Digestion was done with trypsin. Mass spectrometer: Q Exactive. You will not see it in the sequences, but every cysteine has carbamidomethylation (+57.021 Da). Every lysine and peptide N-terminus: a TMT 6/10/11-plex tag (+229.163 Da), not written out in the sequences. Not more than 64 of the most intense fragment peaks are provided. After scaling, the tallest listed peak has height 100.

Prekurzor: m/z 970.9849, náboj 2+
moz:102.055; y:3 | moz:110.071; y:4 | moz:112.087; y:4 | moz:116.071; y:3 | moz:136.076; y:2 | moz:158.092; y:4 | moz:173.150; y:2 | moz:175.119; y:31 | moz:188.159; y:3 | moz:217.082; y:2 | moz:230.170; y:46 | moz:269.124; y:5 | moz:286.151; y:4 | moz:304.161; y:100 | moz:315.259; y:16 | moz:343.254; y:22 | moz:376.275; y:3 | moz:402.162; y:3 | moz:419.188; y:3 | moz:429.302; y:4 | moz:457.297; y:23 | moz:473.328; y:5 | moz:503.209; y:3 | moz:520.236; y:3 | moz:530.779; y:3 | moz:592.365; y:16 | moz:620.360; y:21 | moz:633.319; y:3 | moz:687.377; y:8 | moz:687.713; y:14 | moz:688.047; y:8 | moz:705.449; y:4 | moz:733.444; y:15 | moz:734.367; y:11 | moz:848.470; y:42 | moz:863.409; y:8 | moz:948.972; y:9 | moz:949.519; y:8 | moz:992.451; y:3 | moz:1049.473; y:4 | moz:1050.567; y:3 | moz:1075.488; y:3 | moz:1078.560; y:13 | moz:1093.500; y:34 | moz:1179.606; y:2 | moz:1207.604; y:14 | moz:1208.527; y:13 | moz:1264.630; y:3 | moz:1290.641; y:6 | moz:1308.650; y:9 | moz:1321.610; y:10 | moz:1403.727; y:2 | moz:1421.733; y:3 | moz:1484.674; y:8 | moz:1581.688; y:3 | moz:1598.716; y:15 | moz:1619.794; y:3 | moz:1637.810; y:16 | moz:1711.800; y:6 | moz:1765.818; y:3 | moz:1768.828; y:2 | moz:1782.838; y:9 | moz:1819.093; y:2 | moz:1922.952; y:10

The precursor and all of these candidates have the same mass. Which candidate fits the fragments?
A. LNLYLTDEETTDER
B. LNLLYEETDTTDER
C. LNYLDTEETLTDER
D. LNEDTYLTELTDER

(C)

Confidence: 99%
Peak annotations: immonium E = 102.055, immonium R-NH3 = 112.087, immonium Y = 136.076, y1-NH3 = 158.092, y1 = 175.119, internal DT = 217.082, tag ion = 230.170, y2-H2O = 286.151, y2 = 304.161, a1 = 315.259, b1 = 343.254, y3-NH3 = 402.162, y3 = 419.188, a2 = 429.302, b2 = 457.297, y4-NH3 = 503.209, y4 = 520.236, a3 = 592.365, b3 = 620.360, y5 = 633.319, a4 = 705.449, b4 = 733.444, y6 = 734.367, b5 = 848.470, y7 = 863.409, b6 = 949.519, y8 = 992.451, a7 = 1050.567, y9-H2O = 1075.488, b7 = 1078.560, y9 = 1093.500, a8 = 1179.606, b8 = 1207.604, y10 = 1208.527, b9-H2O = 1290.641, b9 = 1308.650, y11 = 1321.610, b10-H2O = 1403.727, b10 = 1421.733, y12 = 1484.674, y13-NH3 = 1581.688, y13 = 1598.716, b12-H2O = 1619.794, b12 = 1637.810